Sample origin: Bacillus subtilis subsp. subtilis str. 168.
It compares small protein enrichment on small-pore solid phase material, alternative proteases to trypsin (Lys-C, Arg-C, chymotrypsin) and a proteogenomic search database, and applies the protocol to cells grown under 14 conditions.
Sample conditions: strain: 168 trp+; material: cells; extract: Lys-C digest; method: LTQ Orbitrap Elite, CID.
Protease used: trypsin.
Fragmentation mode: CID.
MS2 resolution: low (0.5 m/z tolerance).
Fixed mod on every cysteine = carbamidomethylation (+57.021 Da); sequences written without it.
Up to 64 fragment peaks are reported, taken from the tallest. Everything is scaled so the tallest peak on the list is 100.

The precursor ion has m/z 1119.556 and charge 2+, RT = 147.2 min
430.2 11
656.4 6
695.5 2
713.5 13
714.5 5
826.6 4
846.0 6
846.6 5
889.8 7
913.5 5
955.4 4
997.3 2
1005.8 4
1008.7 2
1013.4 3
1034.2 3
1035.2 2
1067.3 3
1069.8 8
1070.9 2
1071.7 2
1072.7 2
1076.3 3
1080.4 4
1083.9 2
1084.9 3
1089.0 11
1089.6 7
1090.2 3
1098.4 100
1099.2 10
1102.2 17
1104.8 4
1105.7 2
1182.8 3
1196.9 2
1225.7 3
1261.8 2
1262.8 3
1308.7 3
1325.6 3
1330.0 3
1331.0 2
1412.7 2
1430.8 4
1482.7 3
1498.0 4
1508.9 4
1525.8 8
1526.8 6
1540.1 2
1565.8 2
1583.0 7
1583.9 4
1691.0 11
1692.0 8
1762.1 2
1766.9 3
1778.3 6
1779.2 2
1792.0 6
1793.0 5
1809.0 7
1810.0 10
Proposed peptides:
1. [+43.0058]-GAGTMSPYTFLRSIGPEPWK: 85%
Modifications: carbamylation on the N-terminus | Molecular formula: C102H152N26O29S | Intensity explained: 35% | Cleavages seen: 11 of 19 | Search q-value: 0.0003 | Protein match: Glycine--tRNA ligase alpha subunit (glyQ, P54380) | Neutral mass: 2237.097 Da | Order taken from the database: G1-A2, T4-S6, P7-Y8, L11-R12, P16-E17, P18-K20
Ions assigned: 430.2 = y3; 656.4 = y5; 713.5 = y6; 826.6 = y7; 913.5 = y8; 1182.8 = y10; 1330.0 = y11; 1430.8 = y12; 1691.0 = y14; 1005.8 = y17(2+); 1034.2 = y18(2+); 1325.6 = b12; 1412.7 = b13; 1525.8 = b14; 1583.0 = b15; 1809.0 = b17; 695.5 = y6-H2O; 1308.7 = b12-NH3; 1508.9 = b14-NH3; 1565.8 = b15-NH3; 1792.0 = b17-NH3; 714.5 = y6 isotope; 1331.0 = y11 isotope; 1526.8 = b14 isotope; 1583.9 = b15 isotope; 1692.0 = y14 isotope; 1793.0 = b17-NH3 isotope